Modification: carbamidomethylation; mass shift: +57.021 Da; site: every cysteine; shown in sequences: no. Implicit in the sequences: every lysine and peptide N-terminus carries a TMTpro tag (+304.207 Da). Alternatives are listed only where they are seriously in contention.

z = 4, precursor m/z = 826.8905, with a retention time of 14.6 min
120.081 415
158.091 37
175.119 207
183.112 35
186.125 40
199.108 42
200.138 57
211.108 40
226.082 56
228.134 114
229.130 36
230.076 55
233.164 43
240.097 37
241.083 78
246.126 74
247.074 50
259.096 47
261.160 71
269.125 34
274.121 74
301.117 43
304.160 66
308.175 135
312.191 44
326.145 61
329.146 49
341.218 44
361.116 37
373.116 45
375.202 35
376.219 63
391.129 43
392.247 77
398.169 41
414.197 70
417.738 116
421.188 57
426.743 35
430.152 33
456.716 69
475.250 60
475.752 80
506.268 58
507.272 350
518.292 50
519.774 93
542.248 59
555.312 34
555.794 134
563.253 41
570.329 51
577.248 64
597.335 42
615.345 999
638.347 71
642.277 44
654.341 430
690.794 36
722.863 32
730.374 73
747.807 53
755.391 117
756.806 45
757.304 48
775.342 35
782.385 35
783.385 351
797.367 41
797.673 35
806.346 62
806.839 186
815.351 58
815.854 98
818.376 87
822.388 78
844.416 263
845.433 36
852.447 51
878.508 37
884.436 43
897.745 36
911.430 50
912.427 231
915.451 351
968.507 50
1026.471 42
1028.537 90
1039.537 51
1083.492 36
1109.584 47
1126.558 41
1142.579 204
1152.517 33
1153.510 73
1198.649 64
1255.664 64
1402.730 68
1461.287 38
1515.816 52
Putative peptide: SDFEENGSMDNVCLFLNLANDPTIER, very strong
Mass error: -0.6 ppm
Bond coverage: 19 of 25
Source protein: V-type proton ATPase subunit B, brain isoform (ATP6V1B2, P21281)
Protein's organism: Homo sapiens
Neutral mass: 3303.533 Da
Residues the ladder does not order: S8-C13, T23-I24
Annotated peaks: 120.081 (imm(F)), 158.091 (y1-NH3), 175.119 (y1), 199.108 (int(PT)), 200.138 (int(LN-CO)), 228.134 (int(LN)), 230.076 (int(DN)), 233.164 (int(LF-CO)), 246.126 (int(CL-CO)), 247.074 (int(MD)), 261.160 (int(LF)), 274.121 (int(CL)), 301.117 (int(ENG)), 304.160 (y2), 308.175 (y5(2+)), 312.191 (int(PTI)), 329.146 (int(DNV)), 341.218 (int(LNL)), 361.116 (int(MDN)), 375.202 (int(FLN)), 391.129 (int(GSMD)), 392.247 (b1), 398.169 (int(ANDP)), 414.197 (y7-NH3(2+)), 421.188 (int(CLF)), 507.272 (b2), 518.292 (y4), 597.335 (y5-H2O), 615.345 (y5), 654.341 (b3), 730.374 (y6), 755.391 (a4), 783.385 (b4), 822.388 (precursor-H2O(4+)), 844.416 (y7), 884.436 (a5), 912.427 (b5), 915.451 (y8), 1026.471 (b6), 1028.537 (y9), 1083.492 (b7), 1142.579 (y10), 1152.517 (b8-H2O), 1255.664 (y11), 1402.730 (y12), 1515.816 (y13)

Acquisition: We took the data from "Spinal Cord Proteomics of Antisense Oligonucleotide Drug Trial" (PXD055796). The sample was taken from Homo sapiens. Recorded for this sample: run type: fraction series; material: spinal cord tissue; extract: high-pH reversed-phase peptide fraction; fraction: 62. The enzyme used for digestion was trypsin. Acquisition: HCD on Orbitrap Astral.